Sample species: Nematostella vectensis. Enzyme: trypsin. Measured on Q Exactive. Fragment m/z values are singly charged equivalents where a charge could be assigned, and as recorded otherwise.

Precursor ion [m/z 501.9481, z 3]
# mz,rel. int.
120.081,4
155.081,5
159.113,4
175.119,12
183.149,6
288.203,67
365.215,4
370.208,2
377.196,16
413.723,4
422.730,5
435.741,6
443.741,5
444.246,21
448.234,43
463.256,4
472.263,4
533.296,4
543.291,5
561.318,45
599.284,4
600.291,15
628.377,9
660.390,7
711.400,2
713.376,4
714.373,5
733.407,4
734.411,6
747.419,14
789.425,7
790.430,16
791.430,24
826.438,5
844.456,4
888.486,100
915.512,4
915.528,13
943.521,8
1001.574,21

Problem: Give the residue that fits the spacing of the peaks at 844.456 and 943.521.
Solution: It works out to 99.065, which fits valine (V) (residue mass 99.068).

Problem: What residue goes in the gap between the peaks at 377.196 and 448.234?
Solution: Gap: 71.038 | Match: alanine (A) | Residue mass: 71.037

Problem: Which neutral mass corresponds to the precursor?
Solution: 1502.822 Da, found by subtracting 1.00728 from the m/z and multiplying the difference by 3.

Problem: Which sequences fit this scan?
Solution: KREEITSVLAAMR (prob. 99%)

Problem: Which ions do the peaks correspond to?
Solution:
y5 561.318
y4 448.234
y3 377.196
y7 747.419
a8 915.528
y1 175.119
b8 943.521
y6 660.390
b4 543.291
b7++ 422.730
b7-H2O 826.438
b7 844.456
b8++ 472.263
b8-H2O++ 463.256
b7-H2O++ 413.723
b6-H2O++ 370.208

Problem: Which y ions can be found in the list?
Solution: y1, y3, y4, y5, y6 and y7.

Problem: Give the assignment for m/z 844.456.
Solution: The annotation at m/z 844.456 is b7, which stands for the first 7 residues (KREEITS), charge 1+.

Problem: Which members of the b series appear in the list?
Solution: b4, b7 and b8.

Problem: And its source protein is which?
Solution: 60S ribosomal protein L36 (NEMVEDRAFT_v1g191823, A7SNU0), residues 86 to 98.